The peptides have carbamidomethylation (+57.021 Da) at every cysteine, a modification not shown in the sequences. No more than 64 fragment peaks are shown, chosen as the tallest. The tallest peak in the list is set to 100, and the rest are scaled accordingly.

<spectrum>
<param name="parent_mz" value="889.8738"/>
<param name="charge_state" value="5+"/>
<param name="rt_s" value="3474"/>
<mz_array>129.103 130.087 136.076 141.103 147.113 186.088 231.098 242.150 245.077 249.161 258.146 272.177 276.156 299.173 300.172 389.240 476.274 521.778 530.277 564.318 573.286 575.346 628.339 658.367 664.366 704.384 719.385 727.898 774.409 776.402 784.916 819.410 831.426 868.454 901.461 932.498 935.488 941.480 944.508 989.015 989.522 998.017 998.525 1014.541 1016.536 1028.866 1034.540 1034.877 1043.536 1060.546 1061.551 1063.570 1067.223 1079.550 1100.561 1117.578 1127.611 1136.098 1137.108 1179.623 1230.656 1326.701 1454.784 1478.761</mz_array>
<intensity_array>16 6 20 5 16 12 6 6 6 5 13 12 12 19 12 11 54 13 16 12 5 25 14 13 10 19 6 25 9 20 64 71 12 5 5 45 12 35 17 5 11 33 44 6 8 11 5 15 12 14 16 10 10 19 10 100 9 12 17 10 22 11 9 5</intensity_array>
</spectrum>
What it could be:
1. MREIKNELLQAQNPSELYLSSKTELQGLIGQLDEVSLEK picked at isotope +1 (90%)
Share of listed intensity explained: 84% | Backbone bonds with an ion: 26 of 38 | Source protein: BAG family molecular chaperone regulator 5 (BAG5, Q9UL15) | Location: 286-324 | Species: Homo sapiens | Order taken from the database: M1-I4, A11-Q12, P14-E16, S21-G27
Ions assigned: {"1117.578": "y10", "819.410": "y7", "784.916": "b13²⁺", "476.274": "y4", "932.498": "y8", "998.525": "b17²⁺ iso1", "941.480": "b16²⁺", "998.017": "b17²⁺", "727.898": "b12²⁺", "575.346": "y5", "1230.656": "y11", "136.076": "imm. Y", "776.402": "b13-NH3²⁺", "704.384": "y6", "299.173": "int. LQG", "1079.550": "b18²⁺", "1061.551": "y9 iso1", "530.277": "b4", "147.113": "y1", "129.103": "y1-H2O", "1034.877": "b27³⁺ iso1", "628.339": "b10²⁺", "1060.546": "y9", "658.367": "b5", "521.778": "y9-H2O²⁺", "258.146": "b6³⁺", "1136.098": "b19²⁺", "564.318": "b9²⁺", "186.088": "int. QG", "276.156": "y2", "1043.536": "y9-NH3", "389.240": "y3", "989.522": "b17-NH3²⁺", "1179.623": "b20²⁺", "1100.561": "y10-NH3", "1454.784": "b12", "245.077": "int. DE", "1014.541": "b8", "130.087": "y1-NH3", "242.150": "int. LQ", "719.385": "b12-NH3²⁺", "231.098": "int. TE", "1034.540": "b27³⁺", "901.461": "b7", "989.015": "b17-H2O²⁺", "868.454": "b15-NH3²⁺"}

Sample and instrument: Source species: Homo sapiens. Digested with trypsin. Precursors were fragmented using HCD.